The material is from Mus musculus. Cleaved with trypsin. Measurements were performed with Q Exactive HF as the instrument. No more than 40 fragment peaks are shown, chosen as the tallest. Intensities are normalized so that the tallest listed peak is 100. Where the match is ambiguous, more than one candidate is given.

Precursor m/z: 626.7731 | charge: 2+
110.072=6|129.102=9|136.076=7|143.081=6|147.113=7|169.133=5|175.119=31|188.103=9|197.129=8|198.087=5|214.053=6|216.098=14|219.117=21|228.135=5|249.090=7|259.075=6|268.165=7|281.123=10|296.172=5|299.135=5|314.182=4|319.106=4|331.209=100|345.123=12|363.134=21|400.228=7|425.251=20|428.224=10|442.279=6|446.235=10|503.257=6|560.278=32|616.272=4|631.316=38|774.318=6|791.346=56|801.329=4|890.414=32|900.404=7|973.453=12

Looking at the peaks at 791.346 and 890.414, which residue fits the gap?
A residue mass of 99.068, that of valine (V), matches the observed gap of 99.068.

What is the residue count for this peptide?
A total of 12 residues.

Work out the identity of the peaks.
175.12 -> y1 | 331.21 -> y3 | 446.24 -> y4 | 503.26 -> y5 | 560.28 -> y6 | 631.32 -> y7 | 791.35 -> y8 | 890.41 -> y9 | 216.10 -> b2 | 363.13 -> b3 | 314.18 -> y3-NH3 | 428.22 -> y4-H2O | 774.32 -> y8-NH3 | 973.45 -> y10-CH4SO | 198.09 -> b2-H2O | 299.14 -> b3-CH4SO | 345.12 -> b3-H2O | 188.10 -> a2 | 249.09 -> internal-TM(+15.99)

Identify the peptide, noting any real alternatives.
NTM(+15.99)VC(+57.02)AGGDGVR
Conf.: almost certain

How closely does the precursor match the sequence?
Calculated m/z 626.7741 implies an error of -1.6 ppm.

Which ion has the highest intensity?
m/z 331.209 is y3: the last 3 residues (GVR), charge 1+.

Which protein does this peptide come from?
Chymotrypsin-like elastase family member 1 (Cela1, Q91X79), residues 196 to 207.

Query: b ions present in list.
b2 and b3.